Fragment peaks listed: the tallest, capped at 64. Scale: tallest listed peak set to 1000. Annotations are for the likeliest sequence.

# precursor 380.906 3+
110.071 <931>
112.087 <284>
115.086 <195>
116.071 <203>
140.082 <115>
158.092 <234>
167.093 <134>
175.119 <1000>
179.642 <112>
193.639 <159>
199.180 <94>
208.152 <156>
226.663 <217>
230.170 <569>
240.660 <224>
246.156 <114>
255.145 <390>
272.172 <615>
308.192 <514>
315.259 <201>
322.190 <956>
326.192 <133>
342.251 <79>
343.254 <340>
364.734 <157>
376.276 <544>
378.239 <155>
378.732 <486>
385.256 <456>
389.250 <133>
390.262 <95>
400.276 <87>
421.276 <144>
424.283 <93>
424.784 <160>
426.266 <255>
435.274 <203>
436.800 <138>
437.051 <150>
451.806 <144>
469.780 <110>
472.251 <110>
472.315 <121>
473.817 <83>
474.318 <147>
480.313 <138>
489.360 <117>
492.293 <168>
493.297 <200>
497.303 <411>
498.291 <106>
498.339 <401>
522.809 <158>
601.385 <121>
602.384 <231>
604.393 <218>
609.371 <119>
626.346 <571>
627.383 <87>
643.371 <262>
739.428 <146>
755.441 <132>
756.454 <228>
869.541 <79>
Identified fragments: y1+ +R = 175.119, y2+ +P = 272.172, y3+ +L = 385.256, y4+ +I = 498.339, y5+ +E = 627.383, y7+ +GA = 755.441, b1++ +[TMT6plex]-R = 193.639, b4+ +GAE = 643.371, b4++ = 322.190, b5+ +I = 756.454, b5++ = 378.732, b6+ +L = 869.541, b6++ = 435.274, y1-NH3+ = 158.092, y2-NH3+ = 255.145, y5-H2O+ = 609.371, b2-NH3+ = 426.266, b3-NH3+ = 497.303, b4-NH3+ = 626.346, b5-NH3+ = 739.428, R-NH3 immonium = 112.087, whole tag = 230.170
Proposed peptide: [TMT6plex]-RGAEILPR [almost certain]
PTMs: a TMT 6/10/11-plex tag on the N-terminus; Chemical formula: C47[13C]4H90N15[15N]O13; Calculated mass: 1139.6978 Da; Explained intensity: 51%; Bonds covered: 6 of 7; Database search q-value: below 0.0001

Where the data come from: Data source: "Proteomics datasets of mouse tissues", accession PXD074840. Sample organism: Mus musculus. Sample conditions: strain: C57BL/6N; sex: male and female mixed in TMT set. Protein digestion was performed with trypsin. Instrument = Orbitrap Exploris 240; fragmentation = HCD.